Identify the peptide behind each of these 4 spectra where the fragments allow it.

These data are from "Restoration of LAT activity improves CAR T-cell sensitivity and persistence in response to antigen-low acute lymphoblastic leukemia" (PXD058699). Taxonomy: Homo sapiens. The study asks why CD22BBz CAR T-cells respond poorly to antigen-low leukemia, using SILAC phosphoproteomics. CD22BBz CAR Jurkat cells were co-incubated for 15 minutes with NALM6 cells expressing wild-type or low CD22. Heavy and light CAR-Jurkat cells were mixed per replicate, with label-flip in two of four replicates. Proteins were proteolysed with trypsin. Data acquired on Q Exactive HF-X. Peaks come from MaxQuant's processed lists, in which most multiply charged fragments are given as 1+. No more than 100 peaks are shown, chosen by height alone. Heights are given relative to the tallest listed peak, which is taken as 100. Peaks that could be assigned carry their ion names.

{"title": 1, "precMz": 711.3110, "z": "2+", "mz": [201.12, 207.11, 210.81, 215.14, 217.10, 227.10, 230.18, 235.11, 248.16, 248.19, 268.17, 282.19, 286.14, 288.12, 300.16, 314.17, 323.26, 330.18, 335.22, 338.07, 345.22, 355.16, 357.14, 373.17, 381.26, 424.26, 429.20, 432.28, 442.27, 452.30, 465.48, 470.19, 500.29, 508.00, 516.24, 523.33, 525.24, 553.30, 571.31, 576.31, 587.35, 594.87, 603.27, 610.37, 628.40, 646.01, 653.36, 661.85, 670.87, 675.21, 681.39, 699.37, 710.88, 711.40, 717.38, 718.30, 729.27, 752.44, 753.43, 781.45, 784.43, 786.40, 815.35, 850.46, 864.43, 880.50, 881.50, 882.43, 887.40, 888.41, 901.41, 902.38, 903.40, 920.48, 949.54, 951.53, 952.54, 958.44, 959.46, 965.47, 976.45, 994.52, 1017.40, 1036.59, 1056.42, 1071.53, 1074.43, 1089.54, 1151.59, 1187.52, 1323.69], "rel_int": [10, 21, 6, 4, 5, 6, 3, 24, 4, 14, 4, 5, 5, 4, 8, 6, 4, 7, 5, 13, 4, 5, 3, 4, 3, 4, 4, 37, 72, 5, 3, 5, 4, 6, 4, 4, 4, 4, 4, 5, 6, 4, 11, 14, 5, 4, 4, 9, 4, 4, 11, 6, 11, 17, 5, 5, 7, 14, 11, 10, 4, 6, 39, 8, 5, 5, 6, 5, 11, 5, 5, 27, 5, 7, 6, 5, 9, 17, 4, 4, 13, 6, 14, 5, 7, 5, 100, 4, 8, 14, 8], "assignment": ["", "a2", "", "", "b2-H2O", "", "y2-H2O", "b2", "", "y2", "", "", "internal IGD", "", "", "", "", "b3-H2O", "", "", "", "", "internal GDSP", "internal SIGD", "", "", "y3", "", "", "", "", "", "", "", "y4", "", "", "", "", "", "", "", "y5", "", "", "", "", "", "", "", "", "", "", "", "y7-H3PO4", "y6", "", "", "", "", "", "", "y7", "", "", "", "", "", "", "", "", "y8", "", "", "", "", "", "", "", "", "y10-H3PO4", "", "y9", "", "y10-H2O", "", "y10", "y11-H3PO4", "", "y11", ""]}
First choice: FSIGDSPDSST[+79.9663]PK[+4.0251] [90%]; alternatively FSIGDSPDSS[+79.9663]TPK[+4.0251] [5%]
The site of the modification is ambiguous.
Backbone bonds with an ion: 10 of 12 | Protein's organism: Homo sapiens | Measured neutral mass: 1420.607 Da

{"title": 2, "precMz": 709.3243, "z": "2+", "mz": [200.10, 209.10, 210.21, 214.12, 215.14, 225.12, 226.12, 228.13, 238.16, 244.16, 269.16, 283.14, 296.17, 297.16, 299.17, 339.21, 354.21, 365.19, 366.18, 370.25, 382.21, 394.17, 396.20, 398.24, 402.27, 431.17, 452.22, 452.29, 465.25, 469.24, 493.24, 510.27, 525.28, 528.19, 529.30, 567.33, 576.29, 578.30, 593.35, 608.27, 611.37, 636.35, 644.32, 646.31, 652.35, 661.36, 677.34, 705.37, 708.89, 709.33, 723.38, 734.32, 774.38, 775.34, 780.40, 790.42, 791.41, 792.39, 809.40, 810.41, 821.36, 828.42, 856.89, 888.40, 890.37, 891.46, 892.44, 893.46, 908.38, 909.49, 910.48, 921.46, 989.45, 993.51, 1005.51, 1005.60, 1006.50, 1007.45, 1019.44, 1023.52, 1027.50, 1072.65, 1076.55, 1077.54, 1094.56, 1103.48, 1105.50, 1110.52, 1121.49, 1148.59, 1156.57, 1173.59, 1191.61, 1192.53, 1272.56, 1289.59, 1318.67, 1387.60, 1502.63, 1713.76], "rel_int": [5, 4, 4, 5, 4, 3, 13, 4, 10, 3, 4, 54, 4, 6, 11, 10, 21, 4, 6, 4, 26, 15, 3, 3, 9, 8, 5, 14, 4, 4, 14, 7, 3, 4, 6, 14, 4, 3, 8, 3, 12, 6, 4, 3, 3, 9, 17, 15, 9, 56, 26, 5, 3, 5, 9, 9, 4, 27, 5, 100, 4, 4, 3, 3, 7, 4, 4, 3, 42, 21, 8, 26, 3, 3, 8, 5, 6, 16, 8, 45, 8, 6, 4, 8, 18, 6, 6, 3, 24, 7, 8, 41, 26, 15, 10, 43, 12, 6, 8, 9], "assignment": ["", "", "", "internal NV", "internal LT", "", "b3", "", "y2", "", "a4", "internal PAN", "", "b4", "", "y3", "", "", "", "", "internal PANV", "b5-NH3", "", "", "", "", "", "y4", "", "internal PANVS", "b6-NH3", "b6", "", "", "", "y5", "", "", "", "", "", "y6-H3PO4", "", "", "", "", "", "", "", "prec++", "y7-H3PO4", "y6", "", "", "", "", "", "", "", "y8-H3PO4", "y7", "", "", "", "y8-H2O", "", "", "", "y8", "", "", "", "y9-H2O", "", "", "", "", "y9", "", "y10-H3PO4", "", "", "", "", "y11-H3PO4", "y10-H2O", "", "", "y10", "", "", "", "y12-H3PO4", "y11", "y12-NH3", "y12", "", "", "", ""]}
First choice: GAPANVSSS[+79.9663]DLTGR[+6.0201] [98%]
Backbone bonds with an ion: 11 of 13 | Protein's organism: Homo sapiens | Measured neutral mass: 1416.634 Da

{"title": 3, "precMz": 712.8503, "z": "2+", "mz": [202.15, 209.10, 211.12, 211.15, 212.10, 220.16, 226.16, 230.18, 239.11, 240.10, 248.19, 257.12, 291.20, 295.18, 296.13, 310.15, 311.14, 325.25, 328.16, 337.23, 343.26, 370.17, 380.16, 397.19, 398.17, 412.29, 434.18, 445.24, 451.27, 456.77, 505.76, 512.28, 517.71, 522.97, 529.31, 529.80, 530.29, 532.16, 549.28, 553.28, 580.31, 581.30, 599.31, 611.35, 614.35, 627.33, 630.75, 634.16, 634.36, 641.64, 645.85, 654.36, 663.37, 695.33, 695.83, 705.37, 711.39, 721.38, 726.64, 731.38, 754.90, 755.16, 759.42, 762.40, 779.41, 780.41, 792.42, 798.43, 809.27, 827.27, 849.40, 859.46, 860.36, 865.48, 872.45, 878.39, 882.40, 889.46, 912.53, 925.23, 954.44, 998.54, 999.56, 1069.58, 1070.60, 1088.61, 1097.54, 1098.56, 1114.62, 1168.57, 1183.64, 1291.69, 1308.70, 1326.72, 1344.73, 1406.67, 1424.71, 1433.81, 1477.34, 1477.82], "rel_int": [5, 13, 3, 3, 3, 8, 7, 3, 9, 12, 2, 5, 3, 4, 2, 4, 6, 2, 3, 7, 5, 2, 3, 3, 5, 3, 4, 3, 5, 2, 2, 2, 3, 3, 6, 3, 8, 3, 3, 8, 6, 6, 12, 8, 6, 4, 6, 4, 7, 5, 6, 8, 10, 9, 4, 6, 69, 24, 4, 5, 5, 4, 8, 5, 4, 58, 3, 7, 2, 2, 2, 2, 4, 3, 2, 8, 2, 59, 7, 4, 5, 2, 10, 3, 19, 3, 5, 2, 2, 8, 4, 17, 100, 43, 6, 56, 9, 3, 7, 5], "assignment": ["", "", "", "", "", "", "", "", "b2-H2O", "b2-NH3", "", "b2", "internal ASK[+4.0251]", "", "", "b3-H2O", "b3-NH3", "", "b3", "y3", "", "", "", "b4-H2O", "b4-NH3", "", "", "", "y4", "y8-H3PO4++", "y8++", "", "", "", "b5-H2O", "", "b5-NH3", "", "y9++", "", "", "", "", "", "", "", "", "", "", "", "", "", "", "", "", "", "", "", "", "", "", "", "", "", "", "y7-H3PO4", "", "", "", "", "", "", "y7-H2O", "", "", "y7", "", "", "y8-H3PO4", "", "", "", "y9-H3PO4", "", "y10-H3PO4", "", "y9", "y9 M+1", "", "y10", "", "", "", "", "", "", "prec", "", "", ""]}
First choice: QQASK[+4.0251]S[+79.9663]PYNGVR[+6.0201] [95%]
Backbone bonds with an ion: 6 of 11 | Protein's organism: Homo sapiens | Measured neutral mass: 1423.686 Da

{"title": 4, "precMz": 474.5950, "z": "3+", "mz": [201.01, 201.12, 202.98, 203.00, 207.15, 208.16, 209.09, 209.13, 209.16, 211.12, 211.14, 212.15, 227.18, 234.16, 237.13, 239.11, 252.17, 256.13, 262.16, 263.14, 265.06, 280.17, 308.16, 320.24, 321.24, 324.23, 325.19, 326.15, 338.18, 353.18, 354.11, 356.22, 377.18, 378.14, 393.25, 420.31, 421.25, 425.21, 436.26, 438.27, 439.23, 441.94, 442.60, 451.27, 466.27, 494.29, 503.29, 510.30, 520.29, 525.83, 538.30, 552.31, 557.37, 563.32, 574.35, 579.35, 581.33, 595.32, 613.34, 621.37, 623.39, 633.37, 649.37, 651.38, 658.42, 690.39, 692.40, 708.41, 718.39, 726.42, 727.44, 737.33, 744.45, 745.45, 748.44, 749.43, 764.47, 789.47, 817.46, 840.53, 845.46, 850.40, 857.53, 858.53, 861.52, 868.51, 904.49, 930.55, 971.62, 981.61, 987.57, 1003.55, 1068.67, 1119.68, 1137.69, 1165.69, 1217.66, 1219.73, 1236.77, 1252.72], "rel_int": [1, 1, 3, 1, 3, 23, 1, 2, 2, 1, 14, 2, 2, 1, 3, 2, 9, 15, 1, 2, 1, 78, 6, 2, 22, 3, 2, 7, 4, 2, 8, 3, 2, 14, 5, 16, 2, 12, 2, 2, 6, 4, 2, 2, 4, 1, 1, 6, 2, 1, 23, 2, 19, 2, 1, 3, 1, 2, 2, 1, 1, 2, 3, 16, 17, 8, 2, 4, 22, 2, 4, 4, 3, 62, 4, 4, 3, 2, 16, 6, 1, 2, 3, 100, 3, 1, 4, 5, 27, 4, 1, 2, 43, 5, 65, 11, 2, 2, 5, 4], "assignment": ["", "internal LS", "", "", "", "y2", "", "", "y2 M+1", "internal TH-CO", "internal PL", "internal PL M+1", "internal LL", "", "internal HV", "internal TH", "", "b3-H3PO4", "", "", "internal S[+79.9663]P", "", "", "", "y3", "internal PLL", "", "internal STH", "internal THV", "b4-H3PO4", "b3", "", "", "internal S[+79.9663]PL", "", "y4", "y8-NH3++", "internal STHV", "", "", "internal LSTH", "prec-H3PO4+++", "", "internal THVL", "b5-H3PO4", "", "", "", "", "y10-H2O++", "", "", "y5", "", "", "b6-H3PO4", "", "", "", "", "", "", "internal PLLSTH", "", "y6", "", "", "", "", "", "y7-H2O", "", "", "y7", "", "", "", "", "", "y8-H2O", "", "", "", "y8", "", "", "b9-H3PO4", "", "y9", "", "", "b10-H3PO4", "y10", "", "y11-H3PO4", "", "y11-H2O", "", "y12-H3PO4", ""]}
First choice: SVS[+79.9663]PLLSTHVLGK[+4.0251] [55%]; alternatively S[+79.9663]VSPLLSTHVLGK[+4.0251] [45%]
The site of the modification is ambiguous.
Protein's organism: Homo sapiens | Measured neutral mass: 1420.763 Da